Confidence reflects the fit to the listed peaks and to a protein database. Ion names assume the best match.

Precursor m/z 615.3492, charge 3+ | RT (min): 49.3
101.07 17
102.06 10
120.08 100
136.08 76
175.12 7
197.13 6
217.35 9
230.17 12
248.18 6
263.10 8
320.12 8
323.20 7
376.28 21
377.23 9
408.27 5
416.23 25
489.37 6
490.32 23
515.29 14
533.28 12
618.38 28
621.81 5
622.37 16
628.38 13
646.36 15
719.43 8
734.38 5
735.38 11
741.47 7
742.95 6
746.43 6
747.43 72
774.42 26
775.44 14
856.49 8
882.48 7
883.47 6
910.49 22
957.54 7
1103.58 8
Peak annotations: {"b(5)": 774.42, "y(4)": 416.23, "imm(Q)": 101.07, "b(4)": 646.36, "y(5)": 515.29, "y(6)": 628.38, "b(3)": 533.28, "whole tag": 230.17, "b(8)": 1103.58, "y(8)": 856.49, "y(9)": 957.54, "y(1)": 175.12, "y(7)": 741.47, "a(5)": 746.43}
Best candidate: (tmt)-SDTLQITDLLVPGSR
Posterior probability: 0.99
Alternatives: none
Modifications: a TMT 6/10/11-plex tag on the N-terminus
Theoretical neutral mass: 1843.0254 Da
Precursor mass error: +0.2 ppm
Protein match: Microtubule-associated protein 2 (Map2, P15146)
Location: 1259-1273
Organism: Rattus norvegicus
Residues whose order the peaks leave open: S1-T3, P12-S14

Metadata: Organism of origin: Rattus norvegicus. Peptides were produced with trypsin as the protease. Mass spectrometer: Q Exactive HF. Fragmentation method: HCD.